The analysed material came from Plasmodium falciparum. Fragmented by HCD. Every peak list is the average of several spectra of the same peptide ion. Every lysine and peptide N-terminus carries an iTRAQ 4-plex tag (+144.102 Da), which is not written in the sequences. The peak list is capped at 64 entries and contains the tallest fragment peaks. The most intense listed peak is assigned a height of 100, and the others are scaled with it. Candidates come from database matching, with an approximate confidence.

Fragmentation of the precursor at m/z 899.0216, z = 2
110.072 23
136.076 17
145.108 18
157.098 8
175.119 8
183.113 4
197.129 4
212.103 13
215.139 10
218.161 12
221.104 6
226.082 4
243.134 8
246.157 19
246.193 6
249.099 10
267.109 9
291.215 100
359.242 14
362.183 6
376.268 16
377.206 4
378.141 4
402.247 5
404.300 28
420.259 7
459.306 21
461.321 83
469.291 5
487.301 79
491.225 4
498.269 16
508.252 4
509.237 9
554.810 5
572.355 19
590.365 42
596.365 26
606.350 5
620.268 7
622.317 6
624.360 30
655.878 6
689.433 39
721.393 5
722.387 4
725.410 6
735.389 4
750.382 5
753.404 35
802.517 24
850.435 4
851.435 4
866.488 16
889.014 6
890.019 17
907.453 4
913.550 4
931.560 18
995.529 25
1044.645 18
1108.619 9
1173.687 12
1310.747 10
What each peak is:
291.22: y1
404.30: y2
461.32: y3
590.37: y4
689.43: y5
802.52: y6
931.56: y7
1044.65: y8
1173.69: y9
1310.75: y10
655.88: y10++
246.16: b1
359.24: b2
487.30: b3
624.36: b4
753.40: b5
866.49: b6
995.53: b7
498.27: b7++
1108.62: b8
554.81: b8++
572.36: y4-H2O
913.55: y7-H2O
469.29: b3-H2O
606.35: b4-H2O
735.39: b5-H2O
218.16: a1
459.31: a3
596.37: a4
725.41: a5
890.02: p-H2O++
215.14: int(EL-CO)
243.13: int(EL)
249.10: int(HE-H2O)
267.11: int(HE)
508.25: int(LQHE)
509.24: int(HELE)
110.07: immonium H
145.11: cleaved tag
Peptide matches:
#1 TLQHELEIVEGIK, probability 0.99
Monoisotopic mass: 1796.0287 Da | Intensity explained: 84%